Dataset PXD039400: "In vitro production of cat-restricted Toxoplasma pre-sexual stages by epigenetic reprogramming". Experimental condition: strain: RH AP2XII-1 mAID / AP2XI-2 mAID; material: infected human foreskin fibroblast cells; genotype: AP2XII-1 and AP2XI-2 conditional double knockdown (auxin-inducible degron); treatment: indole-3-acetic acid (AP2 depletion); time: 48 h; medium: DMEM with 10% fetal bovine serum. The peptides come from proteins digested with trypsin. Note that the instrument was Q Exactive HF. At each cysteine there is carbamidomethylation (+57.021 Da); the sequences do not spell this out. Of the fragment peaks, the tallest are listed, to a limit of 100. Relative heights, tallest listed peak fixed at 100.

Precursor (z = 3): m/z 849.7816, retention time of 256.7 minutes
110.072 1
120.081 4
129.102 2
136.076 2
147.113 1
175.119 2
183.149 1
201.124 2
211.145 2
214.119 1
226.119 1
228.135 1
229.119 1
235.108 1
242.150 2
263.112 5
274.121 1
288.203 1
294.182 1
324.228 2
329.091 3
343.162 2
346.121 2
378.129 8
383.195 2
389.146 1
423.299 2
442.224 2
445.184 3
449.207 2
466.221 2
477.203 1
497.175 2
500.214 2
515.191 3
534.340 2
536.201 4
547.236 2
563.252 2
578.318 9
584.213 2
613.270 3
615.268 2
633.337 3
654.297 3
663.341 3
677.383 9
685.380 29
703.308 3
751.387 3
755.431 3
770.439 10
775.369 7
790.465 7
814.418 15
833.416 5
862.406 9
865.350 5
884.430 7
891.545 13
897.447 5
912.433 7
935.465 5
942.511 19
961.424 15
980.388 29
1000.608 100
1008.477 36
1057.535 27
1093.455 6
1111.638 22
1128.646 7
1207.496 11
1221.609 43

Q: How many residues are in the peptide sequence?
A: Residue count: 24.

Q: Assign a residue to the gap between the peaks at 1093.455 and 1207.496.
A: The interval measures 114.041 and matches asparagine (N), residue mass 114.043.

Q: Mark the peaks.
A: 147.113 y1+ +K, 578.318 y6+, 677.383 y7+ +V, 790.465 y8+ +L, 1000.608 y10+ +PL, 1128.646 y11+ +Q, 346.121 b3+ +QGC, 445.184 b4+ +V, 865.350 b8+, 980.388 b9+ +D, 1093.455 b10+ +I, 1207.496 b11+ +N, 129.102 y1-H2O+, 1111.638 y11-NH3+, 329.091 b3-NH3+, 515.191 b5-NH3+, 324.228 int. PLL, 343.162 int. DIN, 423.299 int. PLLV

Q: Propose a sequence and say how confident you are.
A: QGCVSSM(ox)VDINVLQPLLVSSSAVK
Probability: 99%